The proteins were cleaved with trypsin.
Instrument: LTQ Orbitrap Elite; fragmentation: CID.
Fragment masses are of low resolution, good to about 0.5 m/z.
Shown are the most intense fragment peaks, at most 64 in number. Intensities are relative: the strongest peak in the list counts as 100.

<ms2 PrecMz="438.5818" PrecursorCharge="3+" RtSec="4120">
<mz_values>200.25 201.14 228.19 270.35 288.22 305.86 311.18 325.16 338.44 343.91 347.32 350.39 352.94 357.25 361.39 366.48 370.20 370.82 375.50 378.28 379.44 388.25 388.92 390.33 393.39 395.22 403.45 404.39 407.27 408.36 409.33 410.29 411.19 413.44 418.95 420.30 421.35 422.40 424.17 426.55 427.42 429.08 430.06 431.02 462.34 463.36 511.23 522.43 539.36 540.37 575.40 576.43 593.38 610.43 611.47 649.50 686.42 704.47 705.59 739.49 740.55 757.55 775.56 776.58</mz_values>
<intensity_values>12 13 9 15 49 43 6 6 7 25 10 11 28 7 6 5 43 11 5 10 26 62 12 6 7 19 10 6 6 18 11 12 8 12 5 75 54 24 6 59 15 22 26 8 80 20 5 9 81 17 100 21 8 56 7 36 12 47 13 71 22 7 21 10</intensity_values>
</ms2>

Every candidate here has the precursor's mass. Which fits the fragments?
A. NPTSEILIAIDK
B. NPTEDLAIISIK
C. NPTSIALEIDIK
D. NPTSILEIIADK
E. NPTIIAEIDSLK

Answer: E, NPTIIAEIDSLK. Matched fragment ions of the b and y series: 2 for A, 3 for B, 1 for C, 0 for D and 12 for E.

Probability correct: 99%
Fragment assignments:
y5²⁺ 288.22
b6²⁺ 305.86
y3 347.32
y6²⁺ 352.94
b7-H2O²⁺ 361.39
b7²⁺ 370.20
y7²⁺ 388.25
y4 462.34
y4+i 463.36
b5 539.36
b5+i 540.37
y5 575.40
y5+i 576.43
b6-NH3 593.38
b6 610.43
b6+i 611.47
y6 704.47
y6+i 705.59
b7 739.49
b7+i 740.55
y7-H2O 757.55
y7 775.56
y7+i 776.58